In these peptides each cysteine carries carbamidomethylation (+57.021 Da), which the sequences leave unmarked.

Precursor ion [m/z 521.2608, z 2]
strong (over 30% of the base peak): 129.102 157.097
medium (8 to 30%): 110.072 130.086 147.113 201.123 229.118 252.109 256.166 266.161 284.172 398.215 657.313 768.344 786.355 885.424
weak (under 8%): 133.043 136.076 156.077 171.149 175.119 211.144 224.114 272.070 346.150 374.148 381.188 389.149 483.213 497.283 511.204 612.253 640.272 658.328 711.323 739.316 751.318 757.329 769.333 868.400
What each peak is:
y1: 147.113
y2: 284.172
y3: 398.215
y4: 497.283
y5: 657.313
y6: 786.355
y7: 885.424
b2: 157.097
b3: 256.166
y1-NH3: 130.086
y2-H2O: 266.161
y3-NH3: 381.188
y6-H2O: 768.344
y6-NH3: 769.333
y7-NH3: 868.400
a2: 129.102
VE-CO internal: 201.123
NH-CO internal: 224.114
VE internal: 229.118
NH internal: 252.109
CVN internal: 374.148
VEC internal: 389.149
imm H: 110.072
imm C(cam): 133.043
Likeliest peptide: GVVECVNHK 99%
PTMs: only the fixed ones
Backbone bonds with an ion: 7 of 8
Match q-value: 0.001
Order not fixed by the main ion series: G1-V2

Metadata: The study's record names Spodoptera frugiperda and Trichoplusia ni. The proteins underwent trypsin digestion. The peak lists were processed by MaxQuant, which moves fragments of known charge to their 1+ m/z.